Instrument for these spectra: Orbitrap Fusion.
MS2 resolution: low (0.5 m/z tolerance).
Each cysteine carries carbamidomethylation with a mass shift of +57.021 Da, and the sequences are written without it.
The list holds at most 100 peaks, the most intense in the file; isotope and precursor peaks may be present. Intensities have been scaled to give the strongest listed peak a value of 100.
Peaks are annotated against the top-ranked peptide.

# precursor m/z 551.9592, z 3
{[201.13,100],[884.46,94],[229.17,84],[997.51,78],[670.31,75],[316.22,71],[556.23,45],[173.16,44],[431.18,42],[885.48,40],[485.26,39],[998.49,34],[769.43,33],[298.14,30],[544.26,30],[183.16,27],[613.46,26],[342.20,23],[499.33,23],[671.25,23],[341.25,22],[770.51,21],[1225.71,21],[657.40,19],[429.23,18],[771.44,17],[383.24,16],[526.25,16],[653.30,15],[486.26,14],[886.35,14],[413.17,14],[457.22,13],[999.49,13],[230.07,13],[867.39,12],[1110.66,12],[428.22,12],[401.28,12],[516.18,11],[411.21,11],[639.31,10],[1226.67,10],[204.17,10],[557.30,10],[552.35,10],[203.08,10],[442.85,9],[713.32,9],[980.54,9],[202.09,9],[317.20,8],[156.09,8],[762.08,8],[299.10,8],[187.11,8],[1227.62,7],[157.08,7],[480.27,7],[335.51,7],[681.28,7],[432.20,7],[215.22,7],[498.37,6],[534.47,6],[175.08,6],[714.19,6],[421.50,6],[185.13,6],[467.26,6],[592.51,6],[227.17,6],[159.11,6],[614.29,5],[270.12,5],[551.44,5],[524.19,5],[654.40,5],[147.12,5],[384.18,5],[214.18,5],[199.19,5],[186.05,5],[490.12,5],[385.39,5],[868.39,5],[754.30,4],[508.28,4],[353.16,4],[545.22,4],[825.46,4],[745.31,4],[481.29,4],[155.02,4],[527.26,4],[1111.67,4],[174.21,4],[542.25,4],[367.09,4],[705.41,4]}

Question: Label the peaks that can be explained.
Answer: 147.12 = y1 +K, 428.22 = y4 +PSP, 556.23 = y5 +Q, 670.31 = y6 +N, 884.46 = y8 +TI, 442.85 = y8^2, 499.33 = b4, 754.30 = b14^2, 411.21 = y4-17, 383.24 = y7-18^2, 867.39 = y8-17, 187.11 = a2, 557.30 = y5 M+1, 868.39 = y8-17 M+1, 885.48 = y8 M+1

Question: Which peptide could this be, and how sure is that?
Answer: LTM(ox)HTAVTINQPSPK
P(correct): 0.95

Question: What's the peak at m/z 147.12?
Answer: The ion y1 gives the peak at m/z 147.12; it corresponds to the last residue (K), charge 1+.

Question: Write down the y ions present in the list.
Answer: y1, y4, y5, y6 and y8.

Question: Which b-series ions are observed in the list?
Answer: b4 and b14.